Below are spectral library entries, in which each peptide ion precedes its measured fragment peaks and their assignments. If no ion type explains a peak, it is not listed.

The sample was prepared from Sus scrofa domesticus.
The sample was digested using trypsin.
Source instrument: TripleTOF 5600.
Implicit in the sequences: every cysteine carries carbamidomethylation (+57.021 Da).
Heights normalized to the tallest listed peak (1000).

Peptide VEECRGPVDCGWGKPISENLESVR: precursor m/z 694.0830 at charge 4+
133.043 32 imm. C(cam)
159.092 99 imm. W
175.117 40 y1
186.123 40 internal-GK
201.124 200 a2
229.119 150 b2
333.086 33 internal-DCG
361.220 128 y3
404.140 37 internal-CGW
461.161 33 internal-CGWG
490.262 239 y4
572.305 83 y10(2+)
603.349 107 y5
674.288 48 b5
717.385 134 y6
731.315 79 b6
800.370 47 a7
806.056 33 y21(3+)
828.362 101 b7
846.438 76 y7
915.459 48 y8-H2O
923.929 41 y16(2+)
927.437 173 b8
933.465 234 y8
1042.457 146 b9
1046.561 80 y9
1125.603 40 y10-H2O
1126.568 66 y10-NH3
1143.600 1000 y10
1328.713 133 y12
1571.835 82 y14
1731.870 59 y15
2170.982 48 b19
2527.177 34 y22-H2O
2545.200 154 y22
2656.234 35 y23-H2O
2674.245 103 y23
Confidence in the match: confident, 99%

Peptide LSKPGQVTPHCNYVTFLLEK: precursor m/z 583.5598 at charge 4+
120.082 76 imm. F
129.103 199 y1-H2O
136.075 111 imm. Y
147.111 46 y1
201.126 39 b2
216.134 102 internal-SK
221.129 70 internal-TF-CO
235.118 49 internal-PH
249.124 127 internal-TF
258.144 132 y2-H2O
276.153 92 y2
283.141 63 internal-PGQ
329.219 33 b3
362.207 106 internal-TFL
382.209 63 internal-PGQV
389.239 190 y3
406.238 30 b8(2+)
494.911 36 b13(3+)
502.322 217 y4
603.316 31 b11(2+)
611.354 82 b6
649.391 255 y5
672.251 41 internal-PHCNY
710.412 43 b7
711.042 40 y18(3+)
750.437 1000 y6
811.465 53 b8
849.507 148 y7
1286.643 34 y10
1319.646 366 b12
1423.700 67 y11
1464.701 58 b13-H2O
1482.713 291 b13
1520.768 108 y12
1581.780 40 b14
1664.821 34 b15-H2O
2003.006 218 y17
2218.133 92 y19
Confidence in the match: confident, 99%

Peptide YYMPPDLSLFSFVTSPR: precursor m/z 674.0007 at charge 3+
104.052 42 imm. M
120.081 323 imm. F
136.075 145 imm. Y
207.111 83 internal-FS-CO
213.088 42 internal-PD
235.106 82 internal-FS
255.143 132 y2-NH3
272.169 86 y2
299.138 560 a2
310.141 220 internal-PPD
326.172 42 internal-PDL
327.134 536 b2
342.181 82 y3-NH3
359.203 241 y3
423.222 215 internal-PPDL
441.177 50 internal-MPPD
458.176 119 b3
460.252 822 y4
559.319 722 y5
689.367 42 y6-NH3
706.393 356 y6
733.390 42 y13(2+)
772.902 66 y14-H2O(2+)
781.914 450 y14(2+)
793.422 1000 y7
838.424 42 y15-H2O(2+)
922.482 50 y8-H2O
940.489 704 y8
949.407 66 b8-H2O
967.419 220 b8
1053.576 107 y9
1080.505 174 b9
1140.608 99 y10
1227.569 57 b10
1253.698 42 y11
1296.606 65 b11-H2O
1314.609 66 b11
1465.769 156 y13
Confidence in the match: confident, 99%

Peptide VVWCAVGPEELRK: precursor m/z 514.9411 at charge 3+
133.044 24 imm. C(cam)
159.093 96 imm. W
171.148 320 a2
199.142 126 b2
319.119 64 internal-WC-CO
331.144 80 internal-CAV
347.117 142 internal-WC
416.295 32 y3
448.895 127 y11(3+)
517.221 57 internal-VWCA
545.343 81 y4
571.288 32 y10-NH3(2+)
672.843 1000 y11(2+)
771.430 246 y6
811.423 40 y7-NH3
828.457 580 y7
927.524 65 y8
980.564 32 y9-H2O
998.560 88 y9
1158.589 246 y10
1327.646 48 y11-NH3
1443.743 111 y12
Confidence in the match: confident, 99%

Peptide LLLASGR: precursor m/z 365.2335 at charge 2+
199.180 208 a2
227.175 189 b2
252.150 19 y5(2+)
302.147 12 y3-NH3
319.173 59 y3
340.257 38 b3
390.209 257 y4
411.299 13 b4
503.293 1000 y5
616.376 158 y6
Confidence in the match: confident, 99%

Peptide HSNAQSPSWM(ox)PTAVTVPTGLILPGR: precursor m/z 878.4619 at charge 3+
199.180 136 internal-LI-CO
227.175 94 internal-LI
270.144 71 internal-PTA
329.190 165 y3
410.178 48 b4
442.270 73 y4
462.285 56 y9(2+)
538.235 142 b5
595.376 56 internal-PTGLIL
607.252 67 b6-H2O
625.265 89 b6
697.290 55 b13-H2O(2+)
791.355 57 b8-H2O
809.357 112 b8
923.566 1000 y9
977.428 72 b9-H2O
995.428 107 b9
1022.631 99 y10
1123.676 280 y11
1142.471 253 b10
1293.802 50 y13
1491.897 155 y15
Confidence in the match: fairly confident, 90%